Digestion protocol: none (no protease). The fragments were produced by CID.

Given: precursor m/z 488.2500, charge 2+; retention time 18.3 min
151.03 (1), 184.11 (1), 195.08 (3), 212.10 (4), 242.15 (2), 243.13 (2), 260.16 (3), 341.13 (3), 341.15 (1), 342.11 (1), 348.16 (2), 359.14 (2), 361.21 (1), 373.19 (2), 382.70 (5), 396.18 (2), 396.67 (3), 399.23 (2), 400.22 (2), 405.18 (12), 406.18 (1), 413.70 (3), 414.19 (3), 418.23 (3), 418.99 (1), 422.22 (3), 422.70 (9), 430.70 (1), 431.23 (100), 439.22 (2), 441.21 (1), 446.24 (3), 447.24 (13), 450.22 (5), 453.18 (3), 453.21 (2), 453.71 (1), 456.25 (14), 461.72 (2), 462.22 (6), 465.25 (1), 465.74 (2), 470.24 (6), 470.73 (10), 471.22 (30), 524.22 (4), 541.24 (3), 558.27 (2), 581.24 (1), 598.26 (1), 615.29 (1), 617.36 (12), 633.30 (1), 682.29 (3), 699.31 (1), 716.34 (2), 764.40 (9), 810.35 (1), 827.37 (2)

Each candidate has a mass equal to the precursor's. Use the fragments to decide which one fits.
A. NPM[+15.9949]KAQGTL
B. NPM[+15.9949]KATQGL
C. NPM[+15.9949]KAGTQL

C, i.e. NPM[+15.9949]KAGTQL. Matched b and y ions per candidate: 9 for A, 9 for B and 13 for C.

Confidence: 0.99
Peak labels: a(2) = 184.11, b(2)-17 = 195.08, b(2) = 212.10, y(2)-18 = 242.15, y(2)-17 = 243.13, y(2) = 260.16, b(3)-18 = 341.13, b(3)-17 = 342.11, b(3) = 359.14, y(3) = 361.21, internal PM[+15.9949]K = 373.19, y(7)^2+ = 382.70, y(8)-64^2+ = 399.23, y(4)-18 = 400.22, b(8)-18^2+ = 413.70, b(8)-17^2+ = 414.19, y(4) = 418.23, y(8)-18^2+ = 422.22, b(8)^2+ = 422.70, y(8)^2+ = 431.23, parent-64^2+ = 456.25, b(5)-17 = 541.24, b(5) = 558.27, b(6)-17 = 598.26, b(6) = 615.29, y(6) = 617.36, b(7)-17 = 699.31, b(7) = 716.34, y(7) = 764.40, b(8)-17 = 827.37